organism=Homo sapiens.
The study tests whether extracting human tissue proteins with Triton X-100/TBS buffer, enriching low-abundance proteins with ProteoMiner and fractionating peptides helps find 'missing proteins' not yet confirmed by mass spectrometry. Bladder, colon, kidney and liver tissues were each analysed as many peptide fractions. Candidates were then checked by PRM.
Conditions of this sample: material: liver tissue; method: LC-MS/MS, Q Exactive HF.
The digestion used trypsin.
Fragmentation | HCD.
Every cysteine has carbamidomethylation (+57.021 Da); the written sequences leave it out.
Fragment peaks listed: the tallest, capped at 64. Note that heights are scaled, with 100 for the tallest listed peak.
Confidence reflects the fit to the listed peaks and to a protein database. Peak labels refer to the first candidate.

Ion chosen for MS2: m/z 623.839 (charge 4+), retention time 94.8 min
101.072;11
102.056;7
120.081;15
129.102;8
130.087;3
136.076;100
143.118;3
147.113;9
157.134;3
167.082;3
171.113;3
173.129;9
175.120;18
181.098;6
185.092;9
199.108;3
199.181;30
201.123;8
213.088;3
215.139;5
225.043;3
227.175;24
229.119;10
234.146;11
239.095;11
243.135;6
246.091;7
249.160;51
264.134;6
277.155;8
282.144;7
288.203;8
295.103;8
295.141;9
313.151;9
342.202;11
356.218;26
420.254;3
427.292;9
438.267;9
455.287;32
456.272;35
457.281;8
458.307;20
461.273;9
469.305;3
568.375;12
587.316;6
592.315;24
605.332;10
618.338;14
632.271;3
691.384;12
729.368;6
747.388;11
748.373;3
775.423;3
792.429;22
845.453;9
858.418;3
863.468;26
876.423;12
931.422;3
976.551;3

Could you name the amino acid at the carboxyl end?
Residue: lysine (K).

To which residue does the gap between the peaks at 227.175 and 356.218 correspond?
The spacing of 129.043 matches glutamate (E), whose residue mass is 129.043.

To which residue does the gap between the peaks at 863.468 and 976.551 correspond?
Gap 113.083: leucine or isoleucine (L/I), residue mass 113.084.

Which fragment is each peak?
imm Q = 101.072; imm E = 102.056; y1-H2O+ = 129.102; y1-NH3+ = 130.087; imm Y = 136.076; y1+ = 147.113; internal-PS-H2O = 167.082; internal-PT-CO = 171.113; internal-TV-CO = 173.129; internal-PT-H2O = 181.098; internal-PS = 185.092; internal-PT = 199.108; a2+ = 199.181; internal-TV = 201.123; internal-TI = 215.139; b2+ = 227.175; internal-EV = 229.119; y2+ = 234.146; internal-LE = 243.135; internal-MN = 246.091; internal-PSQ-H2O = 295.141; internal-PSQ = 313.151; internal-LEV = 342.202; b3+ = 356.218; a4+ = 427.292; b4+ = 455.287; y4+ = 461.273; b5+ = 568.375; y5+ = 592.315; y6+ = 691.384; y7+ = 792.429; y8-H2O+ = 845.453; y8+ = 863.468; y9+ = 976.551

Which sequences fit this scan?
  LLEVIPSQYSSPTTIATVMNLSK 0.99

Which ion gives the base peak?
m/z 136.076 represents imm Y, namely the immonium ion of tyrosine.

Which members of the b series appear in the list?
b2, b3, b4 and b5.

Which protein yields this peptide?
Peroxisomal bifunctional enzyme (EHHADH, Q08426), residues 442 to 464.

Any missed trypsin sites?
None were missed.